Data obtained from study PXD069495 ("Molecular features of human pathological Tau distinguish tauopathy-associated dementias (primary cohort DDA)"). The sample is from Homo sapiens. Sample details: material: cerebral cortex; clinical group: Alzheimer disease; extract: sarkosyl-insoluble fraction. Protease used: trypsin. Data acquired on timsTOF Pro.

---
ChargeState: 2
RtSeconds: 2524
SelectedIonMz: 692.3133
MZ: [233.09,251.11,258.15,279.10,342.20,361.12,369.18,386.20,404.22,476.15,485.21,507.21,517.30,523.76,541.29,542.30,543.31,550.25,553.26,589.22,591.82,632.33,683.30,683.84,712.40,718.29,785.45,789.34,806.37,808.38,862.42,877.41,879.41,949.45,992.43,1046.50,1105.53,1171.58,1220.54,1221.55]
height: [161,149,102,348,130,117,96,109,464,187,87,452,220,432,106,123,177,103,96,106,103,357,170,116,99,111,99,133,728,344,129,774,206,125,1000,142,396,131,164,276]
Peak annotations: y(3) +QEK = 404.22, y(4) +I = 517.30, y(5) +D = 632.33, y(6) +C(pam) = 806.37, y(7) +A = 877.41, y(8) +D = 992.43, y(9) +L = 1105.53, y(9)(2+) = 553.26, y(10) +D = 1220.54, b(2) +YD = 279.10, b(4) +LD = 507.21, y(3)-H2O = 386.20, y(6)-NH3 = 789.34, a(2) = 251.11, precursor-H2O(2+) = 683.30, int DAC(pam) = 361.12, int DAC(pam)D = 476.15
Possible peptides:
#1 YDLDAC(pam)DIQEK, probability 0.99
Theoretical neutral mass: 1382.6024 Da | Precursor mass error: +7.0 ppm | Bond coverage: 8 of 10 | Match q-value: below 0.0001 | Taxon: Homo sapiens | Observed mass: 1382.612 Da